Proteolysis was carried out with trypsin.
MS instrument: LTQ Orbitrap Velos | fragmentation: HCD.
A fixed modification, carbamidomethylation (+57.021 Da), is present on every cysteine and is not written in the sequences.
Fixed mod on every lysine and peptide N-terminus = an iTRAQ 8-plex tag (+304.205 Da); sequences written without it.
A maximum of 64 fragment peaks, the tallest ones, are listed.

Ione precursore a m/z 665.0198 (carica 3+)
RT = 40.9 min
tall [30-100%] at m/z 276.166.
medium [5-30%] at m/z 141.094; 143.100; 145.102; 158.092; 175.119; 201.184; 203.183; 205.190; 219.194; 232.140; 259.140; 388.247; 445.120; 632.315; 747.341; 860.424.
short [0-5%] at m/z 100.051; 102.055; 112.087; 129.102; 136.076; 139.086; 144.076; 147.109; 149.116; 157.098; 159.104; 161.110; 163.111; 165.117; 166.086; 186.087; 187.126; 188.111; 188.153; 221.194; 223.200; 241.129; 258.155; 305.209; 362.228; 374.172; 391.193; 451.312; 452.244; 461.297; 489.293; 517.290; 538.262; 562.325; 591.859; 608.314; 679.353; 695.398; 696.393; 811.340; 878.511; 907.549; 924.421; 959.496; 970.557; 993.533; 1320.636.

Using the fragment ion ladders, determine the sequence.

With m/z 665.0198 and charge 3+, the precursor has a neutral mass of 1992.038 Da.

Starting from water plus a proton (19.018), the y series reads from the C-terminus:
y1 175.119: +156.101 = R
y2 276.166: +101.047 = T
y3 391.193: +115.027 = D
y4 538.262: +147.069 = F
y5 970.557: +432.295 = K(+304.21)
Final y -> MH+: 1022.49 = a gap that this step does not resolve

Reading from the N-terminal end, the b series starts at a proton (1.007):
b1 452.244: +451.237 = M(+15.99) with the terminal +304.21
b ion 811.340: +359.096 = a gap that this step does not resolve
b ion 924.421: +113.081 = L/I

Joining the ladders at b 924.421 and y 970.557: 99.07 = V

What the steps support is M[Oxidation][359.096 Da]LVKFDTR; they leave the rest open. L stands for leucine or isoleucine, which have the same mass.

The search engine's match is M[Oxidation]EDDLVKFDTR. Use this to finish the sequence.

Gap 359.096 -> EDD (359.096)
Whole peptide: calculated 1992.045 Da, measured 1992.038.

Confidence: confident, 99%
Matched peaks:
175.119 y1
276.166 y2
391.193 y3
538.262 y4
970.557 y5
591.859 y7(2+)
452.244 b1
811.340 b4
924.421 b5
158.092 y1-NH3
258.155 y2-H2O
259.140 y2-NH3
374.172 y3-NH3
517.290 b2-CH4SO
632.315 b3-CH4SO
747.341 b4-CH4SO
860.424 b5-CH4SO
959.496 b6-CH4SO
695.398 int. KFD
102.055 immonium E
112.087 immonium R-NH3
305.209 tag ion
696.393 int. KFD M+1